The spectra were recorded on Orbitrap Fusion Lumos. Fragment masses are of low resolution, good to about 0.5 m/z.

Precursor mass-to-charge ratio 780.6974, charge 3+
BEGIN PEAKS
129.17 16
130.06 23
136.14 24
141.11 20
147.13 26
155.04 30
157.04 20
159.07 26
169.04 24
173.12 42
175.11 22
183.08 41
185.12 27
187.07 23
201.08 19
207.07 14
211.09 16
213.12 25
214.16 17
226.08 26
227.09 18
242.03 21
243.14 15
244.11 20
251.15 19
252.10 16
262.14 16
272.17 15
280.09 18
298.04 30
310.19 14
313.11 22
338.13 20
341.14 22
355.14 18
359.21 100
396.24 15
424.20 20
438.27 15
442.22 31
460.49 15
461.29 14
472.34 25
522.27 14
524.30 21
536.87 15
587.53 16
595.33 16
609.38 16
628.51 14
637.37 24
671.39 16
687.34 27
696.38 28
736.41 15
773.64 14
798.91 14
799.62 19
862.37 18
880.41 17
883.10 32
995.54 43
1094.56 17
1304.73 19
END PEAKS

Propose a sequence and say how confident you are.
EADGSPAGPSS[Phospho]PLVDALSHLPDK
Chance of being right: 0.90
Close rivals: EADGS[Phospho]PAGPSSPLVDALSHLPDK (prob. 0.05)

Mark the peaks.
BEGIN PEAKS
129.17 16 [y1-H2O]
130.06 23 [y1-NH3]
136.14 24 [unknown]
141.11 20 [unknown]
147.13 26 [y1]
155.04 30 [unknown]
157.04 20 [unknown]
159.07 26 [unknown]
169.04 24 [unknown]
173.12 42 [a2]
175.11 22 [unknown]
183.08 41 [b2-H2O]
185.12 27 [unknown]
187.07 23 [unknown]
201.08 19 [b2]
207.07 14 [unknown]
211.09 16 [unknown]
213.12 25 [unknown]
214.16 17 [unknown]
226.08 26 [unknown]
227.09 18 [unknown]
242.03 21 [unknown]
243.14 15 [unknown]
244.11 20 [y2-H2O]
251.15 19 [unknown]
252.10 16 [unknown]
262.14 16 [y2]
272.17 15 [unknown]
280.09 18 [unknown]
298.04 30 [b3-H2O]
310.19 14 [unknown]
313.11 22 [unknown]
338.13 20 [unknown]
341.14 22 [unknown]
355.14 18 [b4-H2O]
359.21 100 [y3]
396.24 15 [unknown]
424.20 20 [unknown]
438.27 15 [unknown]
442.22 31 [b5-H2O]
460.49 15 [unknown]
461.29 14 [unknown]
472.34 25 [y4]
522.27 14 [unknown]
524.30 21 [unknown]
536.87 15 [unknown]
587.53 16 [unknown]
595.33 16 [unknown]
609.38 16 [y5]
628.51 14 [unknown]
637.37 24 [unknown]
671.39 16 [unknown]
687.34 27 [unknown]
696.38 28 [y6]
736.41 15 [y13(2+)]
773.64 14 [unknown]
798.91 14 [unknown]
799.62 19 [unknown]
862.37 18 [unknown]
880.41 17 [y8]
883.10 32 [unknown]
995.54 43 [y9]
1094.56 17 [y10]
1304.73 19 [y12]
END PEAKS